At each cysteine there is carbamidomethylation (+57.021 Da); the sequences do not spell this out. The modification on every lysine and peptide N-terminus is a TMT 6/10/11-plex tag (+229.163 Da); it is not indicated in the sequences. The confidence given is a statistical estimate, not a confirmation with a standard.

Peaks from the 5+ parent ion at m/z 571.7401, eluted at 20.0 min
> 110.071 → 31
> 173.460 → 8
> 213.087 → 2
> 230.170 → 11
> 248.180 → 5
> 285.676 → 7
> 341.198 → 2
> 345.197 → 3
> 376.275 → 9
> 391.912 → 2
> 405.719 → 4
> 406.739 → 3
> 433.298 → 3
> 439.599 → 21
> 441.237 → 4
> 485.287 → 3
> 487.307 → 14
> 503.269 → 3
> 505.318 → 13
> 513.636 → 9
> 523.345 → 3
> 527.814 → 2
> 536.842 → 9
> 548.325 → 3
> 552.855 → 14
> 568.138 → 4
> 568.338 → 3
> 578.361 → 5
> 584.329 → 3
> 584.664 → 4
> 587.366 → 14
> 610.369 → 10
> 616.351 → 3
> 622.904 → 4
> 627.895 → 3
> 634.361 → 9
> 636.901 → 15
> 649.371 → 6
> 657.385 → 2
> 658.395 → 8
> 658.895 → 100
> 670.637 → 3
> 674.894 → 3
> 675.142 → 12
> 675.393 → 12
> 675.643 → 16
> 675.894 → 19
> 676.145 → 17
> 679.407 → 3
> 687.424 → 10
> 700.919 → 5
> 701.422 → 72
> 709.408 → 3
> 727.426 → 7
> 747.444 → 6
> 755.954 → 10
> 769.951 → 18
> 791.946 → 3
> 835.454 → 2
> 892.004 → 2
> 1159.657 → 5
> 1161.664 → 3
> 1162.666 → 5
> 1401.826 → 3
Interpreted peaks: 658.895: y7++; 701.422: b9++; 110.071: imm(H); 439.599: y7+++; 769.951: b10++; 636.901: b8++; 587.366: b7++; 552.855: y5++; 487.307: b5++; 505.318: y2; 230.170: cleaved tag; 610.369: y6++; 513.636: b10+++; 536.842: b6++; 376.275: y1; 634.361: y3; 727.426: y8++; 747.444: y4; 578.361: b7-H2O++; 584.664: b12+++ M+1; 568.138: p-H2O^5; 791.946: y9++; 485.287: y8+++; 584.329: b12+++; 503.269: b3; 345.197: b1; 568.338: p-NH3^5; 1401.826: b9; 627.895: b8-H2O++; 616.351: b4; 892.004: y11++; 213.087: PD internal
Best match: DTGIKVTVEHPDKLEEK
Confidence: 99%
Elemental formula: C116[13C]16H220N26[15N]4O38; Monoisotopic mass: 2853.6623 Da; Precursor error: +0.6 ppm; Intensity explained: 69%; Bond coverage: 15 of 16; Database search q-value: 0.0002; Protein's organism: Escherichia coli; Measured neutral mass: 2853.664 Da; Order taken from the database: T2-G3

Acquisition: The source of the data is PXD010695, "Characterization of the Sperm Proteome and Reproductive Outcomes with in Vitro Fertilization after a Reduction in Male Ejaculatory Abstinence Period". Species of origin: Homo sapiens. The study asks why semen from a short ejaculatory abstinence gives better sperm quality and IVF outcomes. Normal men gave a semen sample after 3–7 days of abstinence and a second one after 1–3 hours, and sperm proteomes and protein lysine modifications were compared between the two abstinence periods. Recorded for this sample: material: sperm from semen; clinical group: normal. Digested with trypsin. Which instrument and fragmentation? Orbitrap Fusion and HCD.